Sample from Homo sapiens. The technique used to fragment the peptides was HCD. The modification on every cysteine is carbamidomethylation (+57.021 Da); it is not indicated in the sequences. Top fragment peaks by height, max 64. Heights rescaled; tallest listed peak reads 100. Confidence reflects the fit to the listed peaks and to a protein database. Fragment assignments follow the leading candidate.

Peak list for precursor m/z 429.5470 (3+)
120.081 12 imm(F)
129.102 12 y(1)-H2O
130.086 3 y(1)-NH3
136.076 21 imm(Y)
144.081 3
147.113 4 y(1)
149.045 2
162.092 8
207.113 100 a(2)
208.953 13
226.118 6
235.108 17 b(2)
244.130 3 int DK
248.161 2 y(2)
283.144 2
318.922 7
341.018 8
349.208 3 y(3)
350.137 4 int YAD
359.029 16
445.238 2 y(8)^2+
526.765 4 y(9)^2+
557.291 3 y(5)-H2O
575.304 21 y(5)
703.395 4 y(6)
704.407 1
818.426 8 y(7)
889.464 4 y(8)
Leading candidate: SFYADKPETTK, 99%
Mods: none
Formula: C58H87N13O20
Calculated monoisotopic mass: 1285.6190 Da
Intensity explained: 77%
Backbone bonds with an ion: 8 of 10
Protein match: Alpha-1-acid glycoprotein 2 (ORM2, P19652)
Location: 143-153
Taxon: Homo sapiens
Measured neutral mass: 1285.619 Da